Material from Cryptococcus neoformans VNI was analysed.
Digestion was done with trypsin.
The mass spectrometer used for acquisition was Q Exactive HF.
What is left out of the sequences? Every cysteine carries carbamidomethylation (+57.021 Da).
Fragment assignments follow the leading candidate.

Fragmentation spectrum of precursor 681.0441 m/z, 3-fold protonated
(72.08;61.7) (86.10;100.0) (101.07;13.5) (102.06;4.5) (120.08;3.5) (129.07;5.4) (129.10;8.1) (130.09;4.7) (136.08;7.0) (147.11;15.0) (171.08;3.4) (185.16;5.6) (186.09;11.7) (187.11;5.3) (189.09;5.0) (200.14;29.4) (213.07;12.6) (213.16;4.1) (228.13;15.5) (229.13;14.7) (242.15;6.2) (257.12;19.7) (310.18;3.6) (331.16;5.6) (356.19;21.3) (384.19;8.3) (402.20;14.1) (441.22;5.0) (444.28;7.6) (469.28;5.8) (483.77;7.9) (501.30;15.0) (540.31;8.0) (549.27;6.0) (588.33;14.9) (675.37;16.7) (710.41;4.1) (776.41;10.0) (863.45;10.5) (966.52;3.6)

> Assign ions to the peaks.
y1 +K = 147.11, y4 +PTV = 444.28, y5 +G = 501.30, y6 +S = 588.33, y7 +S = 675.37, y8 +T = 776.41, y9 +S = 863.45, b2 +GA = 129.07, b3 +G = 186.09, b4 +A = 257.12, b10 = 966.52, b10++ = 483.77, b11++ +I = 540.31, y1-H2O = 129.10, y1-NH3 = 130.09, y5-H2O++ = 242.15, a2 = 101.07, a4 = 229.13, internal ST-H2O = 171.08, internal IV-CO = 185.16, internal VS = 187.11, internal ST = 189.09, internal IV = 213.16, internal PLKEIE = 710.41, imm. V = 72.08, imm. L/I = 86.10, imm. E = 102.06

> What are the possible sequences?
GAGAPLKEIEIVSTSSGPTVK - near certain

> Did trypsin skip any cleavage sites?
1 in total, after K7.

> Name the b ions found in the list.
b2, b3, b4, b10 and b11.

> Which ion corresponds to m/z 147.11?
The peak at m/z 147.11 is the ion y1, which here means the last residue (K), charge 1+.

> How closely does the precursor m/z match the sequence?
Referenced to the computed m/z of 681.0440, the error is +0.1 ppm.